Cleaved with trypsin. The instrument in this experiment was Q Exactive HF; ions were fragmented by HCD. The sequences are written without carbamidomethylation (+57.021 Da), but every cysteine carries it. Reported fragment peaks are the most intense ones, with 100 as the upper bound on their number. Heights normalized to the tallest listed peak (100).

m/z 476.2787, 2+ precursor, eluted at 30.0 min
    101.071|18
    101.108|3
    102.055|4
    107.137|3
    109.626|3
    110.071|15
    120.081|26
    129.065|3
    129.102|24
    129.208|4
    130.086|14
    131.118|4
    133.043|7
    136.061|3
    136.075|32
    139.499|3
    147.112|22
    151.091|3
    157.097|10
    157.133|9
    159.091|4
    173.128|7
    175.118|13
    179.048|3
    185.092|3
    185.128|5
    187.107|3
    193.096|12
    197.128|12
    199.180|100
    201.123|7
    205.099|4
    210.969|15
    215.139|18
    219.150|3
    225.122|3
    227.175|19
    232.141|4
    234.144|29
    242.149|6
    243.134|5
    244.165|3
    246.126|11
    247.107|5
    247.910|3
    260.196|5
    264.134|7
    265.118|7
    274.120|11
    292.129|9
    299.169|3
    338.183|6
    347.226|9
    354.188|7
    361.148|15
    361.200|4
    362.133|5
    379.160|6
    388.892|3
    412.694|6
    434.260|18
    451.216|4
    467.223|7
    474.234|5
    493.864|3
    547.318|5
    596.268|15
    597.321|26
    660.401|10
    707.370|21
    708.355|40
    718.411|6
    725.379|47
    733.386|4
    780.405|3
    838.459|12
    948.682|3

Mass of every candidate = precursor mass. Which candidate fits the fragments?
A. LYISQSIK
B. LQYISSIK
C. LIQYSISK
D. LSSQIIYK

LIQYSISK, labeled C. Matched b and y ions stand at 4 for A, 6 for B, 10 for C and 3 for D.

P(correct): 0.99
Explained peaks: y1 147.112, y2 234.144, y3 347.226, y4 434.260, y5 597.321, y5^2 299.169, y6 725.379, y7 838.459, b2 227.175, b6 718.411, y1-H2O 129.102, y1-NH3 130.086, y6-H2O 707.370, y6-NH3 708.355, y6-H2O^2 354.188, a2 199.180, int(SI-CO) 173.128, int(SI) 201.123, int(IQ) 242.149, int(QY-CO) 264.134, int(QY) 292.129, int(QYS-H2O) 361.148, int(QYS) 379.160, int(YSIS) 451.216, imm. Q 101.071, imm. K 101.108, imm. Y 136.075